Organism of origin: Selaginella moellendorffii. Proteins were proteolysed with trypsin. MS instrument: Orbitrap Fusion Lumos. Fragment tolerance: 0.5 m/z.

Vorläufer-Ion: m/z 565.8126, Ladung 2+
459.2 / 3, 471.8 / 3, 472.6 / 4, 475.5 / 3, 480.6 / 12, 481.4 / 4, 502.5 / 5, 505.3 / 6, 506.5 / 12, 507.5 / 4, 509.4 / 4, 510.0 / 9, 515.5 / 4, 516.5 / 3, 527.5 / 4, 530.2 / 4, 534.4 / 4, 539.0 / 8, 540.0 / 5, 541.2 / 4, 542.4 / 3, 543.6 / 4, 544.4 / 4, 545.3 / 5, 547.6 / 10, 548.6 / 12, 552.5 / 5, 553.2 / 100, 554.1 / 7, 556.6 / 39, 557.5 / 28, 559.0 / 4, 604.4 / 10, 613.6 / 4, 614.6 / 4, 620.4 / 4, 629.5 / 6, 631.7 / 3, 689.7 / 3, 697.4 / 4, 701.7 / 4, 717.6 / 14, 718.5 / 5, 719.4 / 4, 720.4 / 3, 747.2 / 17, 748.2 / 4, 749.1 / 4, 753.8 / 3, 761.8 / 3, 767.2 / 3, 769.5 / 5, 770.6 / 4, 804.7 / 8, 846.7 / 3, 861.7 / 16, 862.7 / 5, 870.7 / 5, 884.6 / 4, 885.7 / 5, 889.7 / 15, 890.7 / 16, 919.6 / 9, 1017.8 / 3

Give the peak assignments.
  556.6 p-18(2+)
  861.7 y8
  717.6 y6
  604.4 y5
  804.7 y7
  862.7 y8 M+1
  718.5 y6 M+1
  527.5 b6
  1017.8 y10
  475.5 y4

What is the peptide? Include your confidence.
{"IGVGSLENSVR": 0.99}

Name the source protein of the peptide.
Conserved oligomeric Golgi complex subunit 5 (SELMODRAFT_125226, D8SUR3), residues 104 to 114; it is shared, with other genes numbering 1.

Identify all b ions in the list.
b6.

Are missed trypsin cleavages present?
None were missed.